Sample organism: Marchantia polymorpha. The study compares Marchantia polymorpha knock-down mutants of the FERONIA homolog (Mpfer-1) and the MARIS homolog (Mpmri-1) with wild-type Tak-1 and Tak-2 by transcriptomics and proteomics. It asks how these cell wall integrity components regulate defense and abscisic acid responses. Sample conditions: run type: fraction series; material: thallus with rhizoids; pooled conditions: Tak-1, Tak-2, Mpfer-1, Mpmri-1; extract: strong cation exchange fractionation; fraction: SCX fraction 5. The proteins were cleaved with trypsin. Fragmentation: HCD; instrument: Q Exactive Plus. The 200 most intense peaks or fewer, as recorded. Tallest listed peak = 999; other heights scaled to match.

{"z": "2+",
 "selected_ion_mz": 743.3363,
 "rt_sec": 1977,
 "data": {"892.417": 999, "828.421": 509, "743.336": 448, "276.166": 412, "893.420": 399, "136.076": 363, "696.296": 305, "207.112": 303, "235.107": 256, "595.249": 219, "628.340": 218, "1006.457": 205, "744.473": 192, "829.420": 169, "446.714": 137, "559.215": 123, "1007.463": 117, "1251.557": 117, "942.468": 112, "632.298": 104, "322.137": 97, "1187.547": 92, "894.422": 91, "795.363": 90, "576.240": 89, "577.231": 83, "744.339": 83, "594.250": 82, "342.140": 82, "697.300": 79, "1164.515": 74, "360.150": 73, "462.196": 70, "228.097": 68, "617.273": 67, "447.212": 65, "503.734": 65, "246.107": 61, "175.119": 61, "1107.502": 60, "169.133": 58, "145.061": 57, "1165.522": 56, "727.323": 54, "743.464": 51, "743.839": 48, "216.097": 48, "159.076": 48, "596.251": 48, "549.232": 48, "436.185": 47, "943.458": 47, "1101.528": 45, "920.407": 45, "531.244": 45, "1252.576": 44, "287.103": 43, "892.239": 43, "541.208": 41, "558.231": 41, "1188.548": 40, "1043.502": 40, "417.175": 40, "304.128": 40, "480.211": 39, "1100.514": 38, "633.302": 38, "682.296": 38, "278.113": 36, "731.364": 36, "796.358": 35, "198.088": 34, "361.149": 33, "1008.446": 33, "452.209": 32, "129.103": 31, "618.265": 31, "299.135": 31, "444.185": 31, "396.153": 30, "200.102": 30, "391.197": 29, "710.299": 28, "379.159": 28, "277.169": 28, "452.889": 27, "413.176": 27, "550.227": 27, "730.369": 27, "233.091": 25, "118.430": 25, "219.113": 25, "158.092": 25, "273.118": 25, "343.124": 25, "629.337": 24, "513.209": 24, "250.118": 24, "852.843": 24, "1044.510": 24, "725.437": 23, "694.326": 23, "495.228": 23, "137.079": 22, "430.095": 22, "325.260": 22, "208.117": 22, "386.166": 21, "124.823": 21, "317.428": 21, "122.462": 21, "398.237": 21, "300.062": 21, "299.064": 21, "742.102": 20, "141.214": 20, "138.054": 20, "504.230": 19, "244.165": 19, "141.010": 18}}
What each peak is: 175.119 = y(1); 276.166 = y(2); 391.197 = y(3); 595.249 = y(5); 696.296 = y(6); 795.363 = y(7); 892.417 = y(8); 446.714 = y(8) 2+; 1006.457 = y(9); 503.734 = y(9) 2+; 1107.502 = y(10); 1164.515 = y(11); 1251.557 = y(12); 235.107 = b(2); 322.137 = b(3); 379.159 = b(4); 480.211 = b(5); 594.250 = b(6); 158.092 = y(1)-NH3; 632.298 = y(6)-CH4SO; 731.364 = y(7)-CH4SO; 828.421 = y(8)-CH4SO; 942.468 = y(9)-CH4SO; 495.228 = y(9)-NH3 2+; 1043.502 = y(10)-CH4SO; 617.273 = y(12)-H2O 2+; 304.128 = b(3)-H2O; 361.149 = b(4)-H2O; 462.196 = b(5)-H2O; 576.240 = b(6)-H2O; 577.231 = b(6)-NH3; 207.112 = a(2); 743.336 = precursor 2+; 145.061 = internal SG; 159.076 = internal AS; 198.088 = internal TN-H2O; 216.097 = internal TN; 228.097 = internal SGT-H2O; 246.107 = internal SGT; 273.118 = internal GTN; 360.150 = internal SGTN; 136.076 = Y immonium; 137.079 = Y immonium iso1; 208.117 = a(2) iso1; 277.169 = y(2) iso1; 447.212 = y(8) 2+ iso1; 596.251 = y(5) iso1; 633.302 = y(6)-CH4SO iso1; 697.300 = y(6) iso1; 743.839 = precursor 2+ iso1; 744.339 = precursor 2+ iso2; 829.420 = y(8)-CH4SO iso1; 893.420 = y(8) iso1; 894.422 = y(8) iso2; 1007.463 = y(9) iso1; 1044.510 = y(10)-CH4SO iso1; 1165.522 = y(11) iso1
Hits: {"YASGTNPVTGM[Oxidation]DTR": "99%"}
PTMs: oxidation on M11
Calculated monoisotopic mass: 1484.6566 Da
Share of listed intensity explained: 74%
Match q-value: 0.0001
Source protein: Thylakoid lumenal protein TL20.3, chloroplastic (AXG93_2556s1120, A0A176VEU9)
Organism: Marchantia polymorpha
Precursor neutral mass: 1484.658 Da
Order not shown by the fragments: Y1-A2, G10-M11